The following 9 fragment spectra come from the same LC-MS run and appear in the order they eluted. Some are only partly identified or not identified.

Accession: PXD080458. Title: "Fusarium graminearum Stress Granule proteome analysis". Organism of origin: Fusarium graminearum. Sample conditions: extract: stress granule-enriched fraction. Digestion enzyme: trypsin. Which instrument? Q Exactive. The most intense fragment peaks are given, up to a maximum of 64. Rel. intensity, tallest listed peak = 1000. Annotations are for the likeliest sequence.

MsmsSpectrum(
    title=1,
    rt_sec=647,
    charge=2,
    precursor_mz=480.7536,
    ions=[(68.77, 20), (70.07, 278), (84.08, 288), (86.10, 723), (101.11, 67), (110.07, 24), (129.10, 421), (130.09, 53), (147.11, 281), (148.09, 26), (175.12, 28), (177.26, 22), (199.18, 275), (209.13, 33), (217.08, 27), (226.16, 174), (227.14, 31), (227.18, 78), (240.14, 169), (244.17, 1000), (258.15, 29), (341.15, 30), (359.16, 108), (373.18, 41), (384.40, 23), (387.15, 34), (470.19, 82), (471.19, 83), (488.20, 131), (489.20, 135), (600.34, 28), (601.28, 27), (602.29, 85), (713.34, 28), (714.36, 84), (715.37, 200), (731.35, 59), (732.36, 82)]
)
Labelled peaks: no assignments
Top hit: no confident match
Neutral mass: 959.493 Da

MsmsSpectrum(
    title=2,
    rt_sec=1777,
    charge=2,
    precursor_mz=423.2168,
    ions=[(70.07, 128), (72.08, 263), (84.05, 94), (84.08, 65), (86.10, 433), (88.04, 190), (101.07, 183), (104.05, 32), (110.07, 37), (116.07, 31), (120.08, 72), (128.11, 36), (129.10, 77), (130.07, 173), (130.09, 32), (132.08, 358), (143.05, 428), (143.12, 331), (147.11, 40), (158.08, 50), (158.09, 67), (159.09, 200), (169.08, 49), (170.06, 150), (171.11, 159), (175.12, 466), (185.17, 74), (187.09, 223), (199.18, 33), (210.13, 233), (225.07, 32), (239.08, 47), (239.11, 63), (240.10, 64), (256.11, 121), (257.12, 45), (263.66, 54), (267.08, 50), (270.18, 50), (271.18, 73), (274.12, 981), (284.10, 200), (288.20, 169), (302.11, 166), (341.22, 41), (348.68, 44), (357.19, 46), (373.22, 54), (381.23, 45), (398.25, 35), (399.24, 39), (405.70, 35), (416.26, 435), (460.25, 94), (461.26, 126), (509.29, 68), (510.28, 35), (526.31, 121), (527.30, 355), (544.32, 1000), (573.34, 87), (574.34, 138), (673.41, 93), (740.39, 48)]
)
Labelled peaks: no assignments
Top hit: not identified
Neutral mass: 844.419 Da

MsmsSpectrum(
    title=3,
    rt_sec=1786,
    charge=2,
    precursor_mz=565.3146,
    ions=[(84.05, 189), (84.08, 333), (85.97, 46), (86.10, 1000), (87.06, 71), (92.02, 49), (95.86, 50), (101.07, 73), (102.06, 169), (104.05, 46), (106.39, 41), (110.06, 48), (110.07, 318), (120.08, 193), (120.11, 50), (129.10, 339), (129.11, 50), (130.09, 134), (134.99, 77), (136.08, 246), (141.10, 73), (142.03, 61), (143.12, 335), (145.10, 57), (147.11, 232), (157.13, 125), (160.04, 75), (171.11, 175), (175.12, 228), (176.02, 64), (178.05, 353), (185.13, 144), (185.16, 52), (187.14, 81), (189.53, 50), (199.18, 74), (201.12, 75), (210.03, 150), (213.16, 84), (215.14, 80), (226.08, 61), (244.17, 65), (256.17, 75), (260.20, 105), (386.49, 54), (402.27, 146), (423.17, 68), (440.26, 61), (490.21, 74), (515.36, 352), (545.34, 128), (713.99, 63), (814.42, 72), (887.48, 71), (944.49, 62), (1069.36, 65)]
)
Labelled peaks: no assignments
Top hit: not identified
Neutral mass: 1128.615 Da

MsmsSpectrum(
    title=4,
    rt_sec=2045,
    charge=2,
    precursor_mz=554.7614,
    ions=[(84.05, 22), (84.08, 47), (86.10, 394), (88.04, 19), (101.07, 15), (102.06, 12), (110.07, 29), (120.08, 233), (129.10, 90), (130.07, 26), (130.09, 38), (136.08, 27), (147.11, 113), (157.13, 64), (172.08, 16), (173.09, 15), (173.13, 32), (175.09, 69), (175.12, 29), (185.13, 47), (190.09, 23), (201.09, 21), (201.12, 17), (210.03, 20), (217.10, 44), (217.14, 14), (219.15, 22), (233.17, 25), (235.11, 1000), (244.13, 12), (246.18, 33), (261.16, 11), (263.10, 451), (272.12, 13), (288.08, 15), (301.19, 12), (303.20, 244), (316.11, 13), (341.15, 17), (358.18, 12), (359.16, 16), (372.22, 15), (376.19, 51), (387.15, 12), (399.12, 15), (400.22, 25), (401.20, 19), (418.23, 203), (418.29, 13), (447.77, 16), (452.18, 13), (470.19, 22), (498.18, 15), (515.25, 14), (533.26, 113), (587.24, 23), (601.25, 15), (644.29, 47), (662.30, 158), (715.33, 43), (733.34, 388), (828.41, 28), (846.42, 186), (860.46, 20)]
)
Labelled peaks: no assignments
Top hit: no peptide assigned
Neutral mass: 1107.508 Da

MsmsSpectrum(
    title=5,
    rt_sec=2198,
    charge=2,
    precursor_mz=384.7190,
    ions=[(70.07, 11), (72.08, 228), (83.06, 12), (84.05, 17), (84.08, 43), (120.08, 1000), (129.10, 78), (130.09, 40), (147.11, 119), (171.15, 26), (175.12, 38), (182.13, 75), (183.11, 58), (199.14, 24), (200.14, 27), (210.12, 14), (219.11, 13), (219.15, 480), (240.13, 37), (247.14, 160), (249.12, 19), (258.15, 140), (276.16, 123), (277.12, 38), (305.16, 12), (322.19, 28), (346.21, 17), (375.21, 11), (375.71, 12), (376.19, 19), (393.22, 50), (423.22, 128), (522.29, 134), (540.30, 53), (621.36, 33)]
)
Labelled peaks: no assignments
Top hit: none found
Neutral mass: 767.423 Da

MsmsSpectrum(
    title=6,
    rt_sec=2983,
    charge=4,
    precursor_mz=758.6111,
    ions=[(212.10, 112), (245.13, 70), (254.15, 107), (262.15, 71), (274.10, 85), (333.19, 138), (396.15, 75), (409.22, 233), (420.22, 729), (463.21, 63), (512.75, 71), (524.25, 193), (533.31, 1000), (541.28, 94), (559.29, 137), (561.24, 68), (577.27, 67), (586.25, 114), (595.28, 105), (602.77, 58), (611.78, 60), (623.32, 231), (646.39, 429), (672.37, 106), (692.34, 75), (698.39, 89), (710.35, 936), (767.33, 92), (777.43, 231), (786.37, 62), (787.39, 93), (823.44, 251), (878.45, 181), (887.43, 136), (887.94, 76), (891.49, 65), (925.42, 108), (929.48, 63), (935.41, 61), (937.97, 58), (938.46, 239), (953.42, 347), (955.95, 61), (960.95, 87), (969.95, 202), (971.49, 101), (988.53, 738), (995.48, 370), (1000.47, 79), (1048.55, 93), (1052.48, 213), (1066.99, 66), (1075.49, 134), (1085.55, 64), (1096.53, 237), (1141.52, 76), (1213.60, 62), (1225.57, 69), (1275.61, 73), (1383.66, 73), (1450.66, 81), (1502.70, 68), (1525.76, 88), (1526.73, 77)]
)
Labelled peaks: no assignments
Top hit: no peptide assigned
Neutral mass: 3030.415 Da

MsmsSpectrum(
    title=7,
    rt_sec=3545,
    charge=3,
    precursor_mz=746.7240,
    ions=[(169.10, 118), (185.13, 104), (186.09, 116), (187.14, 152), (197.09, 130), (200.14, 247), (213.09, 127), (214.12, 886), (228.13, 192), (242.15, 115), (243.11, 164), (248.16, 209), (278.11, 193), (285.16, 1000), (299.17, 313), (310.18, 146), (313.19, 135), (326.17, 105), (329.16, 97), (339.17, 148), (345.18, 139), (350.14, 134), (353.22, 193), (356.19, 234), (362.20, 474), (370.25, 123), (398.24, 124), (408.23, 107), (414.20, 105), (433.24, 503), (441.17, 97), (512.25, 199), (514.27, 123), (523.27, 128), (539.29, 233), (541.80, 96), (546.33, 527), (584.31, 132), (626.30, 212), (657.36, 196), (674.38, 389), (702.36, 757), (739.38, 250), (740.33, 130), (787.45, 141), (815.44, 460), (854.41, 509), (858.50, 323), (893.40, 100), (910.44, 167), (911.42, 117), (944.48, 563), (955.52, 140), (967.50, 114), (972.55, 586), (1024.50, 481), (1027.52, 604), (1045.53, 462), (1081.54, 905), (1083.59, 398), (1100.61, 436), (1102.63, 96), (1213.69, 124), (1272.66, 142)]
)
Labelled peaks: no assignments
Top hit: unassigned
Neutral mass: 2237.150 Da

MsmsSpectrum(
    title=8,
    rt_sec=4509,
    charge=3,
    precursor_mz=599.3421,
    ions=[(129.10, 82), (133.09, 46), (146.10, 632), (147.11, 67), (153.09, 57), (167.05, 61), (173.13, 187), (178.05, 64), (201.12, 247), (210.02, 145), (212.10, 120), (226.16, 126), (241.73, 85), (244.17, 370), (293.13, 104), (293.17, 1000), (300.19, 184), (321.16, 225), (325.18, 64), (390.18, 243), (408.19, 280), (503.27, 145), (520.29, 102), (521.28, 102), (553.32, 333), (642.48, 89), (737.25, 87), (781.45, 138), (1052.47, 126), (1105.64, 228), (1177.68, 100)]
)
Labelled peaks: no assignments
Top hit: no peptide assigned
Neutral mass: 1795.004 Da

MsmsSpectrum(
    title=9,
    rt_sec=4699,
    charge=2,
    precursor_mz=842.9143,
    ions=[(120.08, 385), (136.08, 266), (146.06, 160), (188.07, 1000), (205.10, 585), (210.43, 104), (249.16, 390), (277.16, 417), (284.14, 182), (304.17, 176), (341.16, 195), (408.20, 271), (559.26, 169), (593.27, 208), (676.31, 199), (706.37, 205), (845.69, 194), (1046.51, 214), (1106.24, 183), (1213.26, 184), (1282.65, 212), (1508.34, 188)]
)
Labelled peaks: no assignments
Top hit: no peptide assigned
Neutral mass: 1683.814 Da